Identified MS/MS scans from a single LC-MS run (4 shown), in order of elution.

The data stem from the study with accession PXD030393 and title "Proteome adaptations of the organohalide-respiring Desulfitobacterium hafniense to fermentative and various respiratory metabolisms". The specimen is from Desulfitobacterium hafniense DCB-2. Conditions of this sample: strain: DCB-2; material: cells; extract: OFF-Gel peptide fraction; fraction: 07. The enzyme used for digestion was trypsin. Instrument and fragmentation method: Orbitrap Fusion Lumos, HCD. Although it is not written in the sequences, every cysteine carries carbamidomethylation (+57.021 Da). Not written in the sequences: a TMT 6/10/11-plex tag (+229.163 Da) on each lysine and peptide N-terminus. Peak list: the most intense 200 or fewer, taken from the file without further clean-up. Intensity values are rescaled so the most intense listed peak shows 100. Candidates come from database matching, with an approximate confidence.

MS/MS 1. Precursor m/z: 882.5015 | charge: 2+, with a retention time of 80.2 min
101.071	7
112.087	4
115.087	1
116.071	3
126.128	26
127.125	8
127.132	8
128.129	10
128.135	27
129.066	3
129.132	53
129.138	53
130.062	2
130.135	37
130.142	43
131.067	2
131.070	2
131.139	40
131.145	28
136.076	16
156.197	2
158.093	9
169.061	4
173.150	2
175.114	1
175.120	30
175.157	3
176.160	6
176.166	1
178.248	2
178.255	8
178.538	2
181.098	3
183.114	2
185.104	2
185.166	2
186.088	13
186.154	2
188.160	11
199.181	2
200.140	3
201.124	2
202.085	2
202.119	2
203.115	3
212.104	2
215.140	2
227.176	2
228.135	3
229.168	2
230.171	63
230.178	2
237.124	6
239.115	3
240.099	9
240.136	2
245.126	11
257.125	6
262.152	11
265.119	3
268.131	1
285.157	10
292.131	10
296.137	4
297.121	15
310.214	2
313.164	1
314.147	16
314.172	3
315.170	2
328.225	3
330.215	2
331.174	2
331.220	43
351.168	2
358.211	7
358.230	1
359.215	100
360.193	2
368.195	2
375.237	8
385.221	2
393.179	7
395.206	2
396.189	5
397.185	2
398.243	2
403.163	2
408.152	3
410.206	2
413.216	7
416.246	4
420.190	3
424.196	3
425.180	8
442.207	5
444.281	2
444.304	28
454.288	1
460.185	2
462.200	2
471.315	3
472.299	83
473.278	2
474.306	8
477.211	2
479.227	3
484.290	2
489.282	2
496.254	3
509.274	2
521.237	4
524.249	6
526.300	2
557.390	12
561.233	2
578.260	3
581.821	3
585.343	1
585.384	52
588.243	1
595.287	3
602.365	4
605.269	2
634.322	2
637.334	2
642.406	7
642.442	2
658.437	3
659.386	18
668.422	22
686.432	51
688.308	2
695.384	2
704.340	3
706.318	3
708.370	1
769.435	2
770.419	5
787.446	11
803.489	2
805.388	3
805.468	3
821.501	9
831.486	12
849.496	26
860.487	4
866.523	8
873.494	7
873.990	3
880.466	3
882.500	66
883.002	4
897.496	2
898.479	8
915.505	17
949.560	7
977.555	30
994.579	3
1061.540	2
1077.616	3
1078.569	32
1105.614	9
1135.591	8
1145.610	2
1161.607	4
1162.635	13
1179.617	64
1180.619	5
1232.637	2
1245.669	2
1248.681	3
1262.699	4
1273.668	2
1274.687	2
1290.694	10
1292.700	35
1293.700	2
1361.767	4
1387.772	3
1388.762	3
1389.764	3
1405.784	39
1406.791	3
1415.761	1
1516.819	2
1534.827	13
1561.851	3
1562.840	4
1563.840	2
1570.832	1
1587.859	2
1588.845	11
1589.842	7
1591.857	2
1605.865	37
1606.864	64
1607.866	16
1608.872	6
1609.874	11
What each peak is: 175.120 [y1+ +R], 262.152 [y2+ +S], 375.237 [y3+ +I], 474.306 [y4+ +V], 602.365 [y5+ +Q], 659.386 [y6+ +G], 787.446 [y7+ +Q], 915.505 [y8+ +Q], 1078.569 [y9+ +Y], 1179.617 [y10+ +T], 1292.700 [y11+ +I], 1405.784 [y12+ +L], 359.215 [b1+ +E], 472.299 [b2+ +L], 585.384 [b3+ +I], 686.432 [b4+ +T], 849.496 [b5+ +Y], 977.555 [b6+ +Q], 1105.614 [b7+ +Q], 1162.635 [b8+ +G], 1290.694 [b9+ +Q], 1389.764 [b10+ +V], 158.093 [y1-NH3+], 245.126 [y2-NH3+], 358.211 [y3-NH3+], 585.343 [y5-NH3+], 769.435 [y7-H2O+], 770.419 [y7-NH3+], 385.221 [y7-H2O++], 897.496 [y8-H2O+], 898.479 [y8-NH3+], 1061.540 [y9-NH3+], 1161.607 [y10-H2O+], 1387.772 [y12-H2O+], 454.288 [b2-H2O+], 668.422 [b4-H2O+], 831.486 [b5-H2O+], 1145.610 [b8-NH3+], 1273.668 [b9-NH3+], 331.220 [a1+], 444.304 [a2+], 557.390 [a3+], 658.437 [a4+], 821.501 [a5+], 949.560 [a6+], 1077.616 [a7+], 1262.699 [a9+], 1361.767 [a10+], 873.494 [p-H2O++], 882.500 [p++], 183.114 [internal IS-H2O], 186.088 [internal QG], 199.181 [internal LI-CO], 200.140 [internal QV-CO], 201.124 [internal IS], 215.140 [internal IT], 227.176 [internal LI], 228.135 [internal QV], 237.124 [internal TY-CO], 257.125 [internal QQ], 265.119 [internal TY], 285.157 [internal GQV], 292.131 [internal YQ], 310.214 [internal LIT-H2O], 314.147 [internal QQG], 328.225 [internal LIT], 393.179 [internal TYQ], 398.243 [internal GQVI], 413.216 [internal QGQV], 420.190 [internal YQQ], 442.207 [internal QQGQ], 477.211 [internal YQQG], 521.237 [internal TYQQ], 101.071 [immonium Q], 112.087 [immonium R-NH3], 136.076 [immonium Y], 230.171 [tag ion], 126.128 [tag reporter], 127.125 [tag reporter], 127.132 [tag reporter], 128.129 [tag reporter], 128.135 [tag reporter], 129.132 [tag reporter], 129.138 [tag reporter], 130.135 [tag reporter], 130.142 [tag reporter], 131.139 [tag reporter], 131.145 [tag reporter], 873.990 [p-H2O++ M+1], 883.002 [p++ M+1], 1180.619 [y10+ M+1], 1293.700 [y11+ M+1], 1406.791 [y12+ M+1]
Best hit: ELITYQQGQVISR
Confidence: high
Mods: only the fixed ones | Explained intensity: 77% | Stretches of unproven order: none

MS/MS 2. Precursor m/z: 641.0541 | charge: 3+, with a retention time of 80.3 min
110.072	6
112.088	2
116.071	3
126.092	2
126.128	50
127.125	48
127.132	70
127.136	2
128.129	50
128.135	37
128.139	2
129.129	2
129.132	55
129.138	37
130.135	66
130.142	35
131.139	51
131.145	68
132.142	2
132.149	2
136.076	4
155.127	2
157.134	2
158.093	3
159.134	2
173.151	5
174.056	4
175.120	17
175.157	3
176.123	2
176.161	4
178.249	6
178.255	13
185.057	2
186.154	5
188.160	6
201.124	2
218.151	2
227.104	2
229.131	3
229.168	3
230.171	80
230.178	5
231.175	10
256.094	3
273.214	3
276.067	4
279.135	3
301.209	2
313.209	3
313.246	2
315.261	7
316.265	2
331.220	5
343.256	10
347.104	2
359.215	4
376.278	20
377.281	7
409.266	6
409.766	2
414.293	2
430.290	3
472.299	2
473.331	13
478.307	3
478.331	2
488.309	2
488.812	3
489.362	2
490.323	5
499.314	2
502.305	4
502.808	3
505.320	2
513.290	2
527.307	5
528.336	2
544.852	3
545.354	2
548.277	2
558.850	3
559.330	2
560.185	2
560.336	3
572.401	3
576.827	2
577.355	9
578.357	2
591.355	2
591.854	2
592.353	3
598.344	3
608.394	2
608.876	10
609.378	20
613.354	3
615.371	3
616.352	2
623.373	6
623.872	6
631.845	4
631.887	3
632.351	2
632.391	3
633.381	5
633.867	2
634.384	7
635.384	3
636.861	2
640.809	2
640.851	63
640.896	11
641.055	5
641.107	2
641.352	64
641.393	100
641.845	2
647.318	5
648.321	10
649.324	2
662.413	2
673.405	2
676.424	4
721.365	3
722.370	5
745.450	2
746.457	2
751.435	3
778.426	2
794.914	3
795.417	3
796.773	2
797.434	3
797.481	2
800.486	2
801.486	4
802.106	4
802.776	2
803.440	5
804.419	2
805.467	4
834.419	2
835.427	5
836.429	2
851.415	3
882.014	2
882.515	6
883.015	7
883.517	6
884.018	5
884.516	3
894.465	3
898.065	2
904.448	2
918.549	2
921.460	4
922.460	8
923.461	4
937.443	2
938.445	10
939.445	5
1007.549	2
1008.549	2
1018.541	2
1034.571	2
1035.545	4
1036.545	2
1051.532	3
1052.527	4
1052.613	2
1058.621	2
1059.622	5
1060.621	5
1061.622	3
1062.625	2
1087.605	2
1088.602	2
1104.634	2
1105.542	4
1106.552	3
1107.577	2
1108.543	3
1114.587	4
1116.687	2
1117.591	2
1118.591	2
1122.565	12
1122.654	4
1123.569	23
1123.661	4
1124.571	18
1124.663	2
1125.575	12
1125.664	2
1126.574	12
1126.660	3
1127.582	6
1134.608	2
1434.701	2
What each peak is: 376.278 [y1+ +K], 490.323 [y2+ +N], 577.355 [y3+ +S], 676.424 [y4+ +V], 805.467 [y5+ +E], 918.549 [y6+ +L], 1104.634 [y7+ +W], 331.220 [b1+ +T], 409.266 [b3++ +KE], 502.305 [b4++ +W], 1116.687 [b5+ +L], 558.850 [b5++], 623.373 [b6++ +E], 1087.605 [y7-NH3+], 641.055 [p+++], 230.171 [tag ion], 126.128 [tag reporter], 127.125 [tag reporter], 127.132 [tag reporter], 127.136 [tag reporter], 128.129 [tag reporter], 128.135 [tag reporter], 128.139 [tag reporter], 129.129 [tag reporter], 129.132 [tag reporter], 129.138 [tag reporter], 130.135 [tag reporter], 130.142 [tag reporter], 131.139 [tag reporter], 131.145 [tag reporter], 132.142 [tag reporter M+1], 132.149 [tag reporter M+1], 231.175 [tag ion M+1], 377.281 [y1+ M+1], 409.766 [b3++ M+1], 502.808 [b4++ M+1], 578.357 [y3+ M+1], 623.872 [b6++ M+1], 1088.602 [y7-NH3+ M+1]
Best hit: TKEWLEVSNK
Confidence: fairly high
Mods: only the fixed ones | Explained intensity: 47% | Stretches of unproven order: K2-E3

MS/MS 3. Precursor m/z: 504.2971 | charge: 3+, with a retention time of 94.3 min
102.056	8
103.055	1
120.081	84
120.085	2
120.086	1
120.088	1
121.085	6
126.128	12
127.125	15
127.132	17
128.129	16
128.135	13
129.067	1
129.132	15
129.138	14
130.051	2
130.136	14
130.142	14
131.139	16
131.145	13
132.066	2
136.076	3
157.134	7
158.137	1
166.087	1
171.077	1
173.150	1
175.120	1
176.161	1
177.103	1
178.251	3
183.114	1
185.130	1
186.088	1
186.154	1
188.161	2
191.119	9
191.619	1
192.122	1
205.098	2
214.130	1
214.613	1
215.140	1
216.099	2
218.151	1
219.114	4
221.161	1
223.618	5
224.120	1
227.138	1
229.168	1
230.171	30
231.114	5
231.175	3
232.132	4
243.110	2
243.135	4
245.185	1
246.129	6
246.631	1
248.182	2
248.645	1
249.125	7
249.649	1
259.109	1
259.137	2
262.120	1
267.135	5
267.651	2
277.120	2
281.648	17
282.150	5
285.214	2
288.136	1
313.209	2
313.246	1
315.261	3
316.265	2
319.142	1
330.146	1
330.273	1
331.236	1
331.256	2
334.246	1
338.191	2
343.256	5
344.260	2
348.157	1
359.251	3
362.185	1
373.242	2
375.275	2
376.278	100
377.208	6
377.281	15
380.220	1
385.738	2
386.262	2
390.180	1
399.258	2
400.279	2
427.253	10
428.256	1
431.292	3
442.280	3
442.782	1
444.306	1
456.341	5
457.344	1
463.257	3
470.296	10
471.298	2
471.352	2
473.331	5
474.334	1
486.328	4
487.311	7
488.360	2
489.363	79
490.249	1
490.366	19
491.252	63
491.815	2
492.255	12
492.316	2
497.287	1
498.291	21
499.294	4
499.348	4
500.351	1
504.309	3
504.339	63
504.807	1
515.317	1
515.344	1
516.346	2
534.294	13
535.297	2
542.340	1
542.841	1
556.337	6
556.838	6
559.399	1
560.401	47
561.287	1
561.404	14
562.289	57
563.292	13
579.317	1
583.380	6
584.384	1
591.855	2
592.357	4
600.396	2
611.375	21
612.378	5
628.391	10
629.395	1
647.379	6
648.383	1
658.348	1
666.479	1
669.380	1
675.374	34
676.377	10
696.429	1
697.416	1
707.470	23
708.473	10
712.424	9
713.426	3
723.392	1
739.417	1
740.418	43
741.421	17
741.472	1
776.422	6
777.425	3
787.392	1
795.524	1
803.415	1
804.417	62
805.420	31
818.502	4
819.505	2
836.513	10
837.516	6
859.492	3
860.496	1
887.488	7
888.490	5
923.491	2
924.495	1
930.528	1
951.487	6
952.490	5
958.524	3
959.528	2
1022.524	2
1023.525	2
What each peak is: 376.278 [y1+ +K], 489.363 [y2+ +I], 245.185 [y2++], 560.401 [y3+ +A], 707.470 [y4+ +F], 836.513 [y5+ +E], 377.208 [b1+ +M(ox)], 491.252 [b2+ +N], 562.289 [b3+ +A], 675.374 [b4+ +L], 804.417 [b5+ +E], 951.487 [b6+ +F], 1022.524 [b7+ +A], 359.251 [y1-NH3+], 471.352 [y2-H2O+], 818.502 [y5-H2O+], 427.253 [b2-CH4SO+], 611.375 [b4-CH4SO+], 658.348 [b4-NH3+], 740.418 [b5-CH4SO+], 787.392 [b5-NH3+], 887.488 [b6-CH4SO+], 958.524 [b7-CH4SO+], 463.257 [a2+], 534.294 [a3+], 647.379 [a4+], 776.422 [a5+], 923.491 [a6+], 498.291 [p-H2O+++], 157.134 [internal AL-CO], 185.130 [internal AL], 186.088 [internal NA], 191.119 [internal FA-CO], 215.140 [internal LE-CO], 219.114 [internal FA], 243.135 [internal LE], 249.125 [internal EF-CO], 259.109 [internal EF-H2O], 277.120 [internal EF], 330.146 [internal EFA-H2O], 348.157 [internal EFA], 102.056 [immonium E], 120.081 [immonium F], 230.171 [tag ion], 126.128 [tag reporter], 127.125 [tag reporter], 127.132 [tag reporter], 128.129 [tag reporter], 128.135 [tag reporter], 129.132 [tag reporter], 129.138 [tag reporter], 130.136 [tag reporter], 130.142 [tag reporter], 131.139 [tag reporter], 131.145 [tag reporter], 158.137 [internal AL-CO M+1], 192.122 [internal FA-CO M+1], 231.175 [tag ion M+1], 377.281 [y1+ M+1], 428.256 [b2-CH4SO+ M+1], 490.366 [y2+ M+1], 492.255 [b2+ M+1], 535.297 [a3+ M+1], 561.404 [y3+ M+1], 563.292 [b3+ M+1], 612.378 [b4-CH4SO+ M+1], 648.383 [a4+ M+1], 676.377 [b4+ M+1], 708.473 [y4+ M+1], 741.421 [b5-CH4SO+ M+1], 777.425 [a5+ M+1], 805.420 [b5+ M+1], 819.505 [y5-H2O+ M+1], 837.516 [y5+ M+1], 888.490 [b6-CH4SO+ M+1], 924.495 [a6+ M+1], 952.490 [b6+ M+1], 959.528 [b7-CH4SO+ M+1], 1023.525 [b7+ M+1]
Best hit: M(ox)NALEFAIK
Confidence: high
Mods: oxidation on M1 | Explained intensity: 77% | Stretches of unproven order: none

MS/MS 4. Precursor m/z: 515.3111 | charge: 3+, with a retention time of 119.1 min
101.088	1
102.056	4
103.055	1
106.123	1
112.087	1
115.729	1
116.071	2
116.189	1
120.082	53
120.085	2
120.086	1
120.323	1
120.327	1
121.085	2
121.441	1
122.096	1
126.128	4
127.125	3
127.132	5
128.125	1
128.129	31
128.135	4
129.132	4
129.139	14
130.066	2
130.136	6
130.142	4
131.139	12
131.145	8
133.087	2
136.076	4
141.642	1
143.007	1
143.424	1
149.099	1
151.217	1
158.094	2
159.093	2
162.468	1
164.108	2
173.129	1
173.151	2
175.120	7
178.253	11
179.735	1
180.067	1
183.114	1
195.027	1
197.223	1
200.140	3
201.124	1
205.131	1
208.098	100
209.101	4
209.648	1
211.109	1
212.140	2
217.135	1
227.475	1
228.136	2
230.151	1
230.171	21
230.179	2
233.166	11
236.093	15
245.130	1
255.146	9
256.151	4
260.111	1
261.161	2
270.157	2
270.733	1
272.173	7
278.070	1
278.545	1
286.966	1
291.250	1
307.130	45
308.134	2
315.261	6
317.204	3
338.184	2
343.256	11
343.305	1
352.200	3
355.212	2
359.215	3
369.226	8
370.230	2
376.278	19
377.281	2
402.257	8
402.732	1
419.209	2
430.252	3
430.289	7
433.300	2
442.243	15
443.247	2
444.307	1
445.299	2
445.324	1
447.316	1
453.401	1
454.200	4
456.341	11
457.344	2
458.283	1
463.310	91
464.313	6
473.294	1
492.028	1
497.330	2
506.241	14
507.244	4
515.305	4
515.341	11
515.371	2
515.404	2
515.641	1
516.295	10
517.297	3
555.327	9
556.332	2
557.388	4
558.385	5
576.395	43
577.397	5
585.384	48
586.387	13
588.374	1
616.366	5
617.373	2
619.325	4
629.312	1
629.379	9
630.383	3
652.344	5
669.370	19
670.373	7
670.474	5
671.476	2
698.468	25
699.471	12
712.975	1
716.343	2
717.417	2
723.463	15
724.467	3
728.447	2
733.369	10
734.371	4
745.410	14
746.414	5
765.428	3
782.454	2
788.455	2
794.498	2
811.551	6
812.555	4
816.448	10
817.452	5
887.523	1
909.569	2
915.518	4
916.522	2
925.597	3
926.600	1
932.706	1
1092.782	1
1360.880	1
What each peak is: 175.120 [y1+ +R], 272.173 [y2+ +P], 419.209 [y3+ +M(ox)], 506.241 [y4+ +S], 619.325 [y5+ +I], 733.369 [y6+ +N], 343.256 [b1+ +I], 456.341 [b2+ +L], 585.384 [b3+ +E], 698.468 [b4+ +L], 811.551 [b5+ +L], 925.597 [b6+ +N], 158.094 [y1-NH3+], 255.146 [y2-NH3+], 355.212 [y3-CH4SO+], 442.243 [y4-CH4SO+], 555.327 [y5-CH4SO+], 669.370 [y6-CH4SO+], 716.343 [y6-NH3+], 782.454 [y7-CH4SO+], 315.261 [a1+], 557.388 [a3+], 670.474 [a4+], 102.056 [immonium E], 112.087 [immonium R-NH3], 230.171 [tag ion], 126.128 [tag reporter], 127.125 [tag reporter], 127.132 [tag reporter], 128.125 [tag reporter], 128.129 [tag reporter], 128.135 [tag reporter], 129.132 [tag reporter], 129.139 [tag reporter], 130.136 [tag reporter], 130.142 [tag reporter], 131.139 [tag reporter], 131.145 [tag reporter], 256.151 [y2-NH3+ M+1], 443.247 [y4-CH4SO+ M+1], 457.344 [b2+ M+1], 507.244 [y4+ M+1], 556.332 [y5-CH4SO+ M+1], 586.387 [b3+ M+1], 670.373 [y6-CH4SO+ M+1], 671.476 [a4+ M+1], 699.471 [b4+ M+1], 734.371 [y6+ M+1], 812.555 [b5+ M+1], 926.600 [b6+ M+1]
Best hit: ILELLNISM(ox)PR
Confidence: high
Mods: oxidation on M9 | Explained intensity: 37% | Stretches of unproven order: none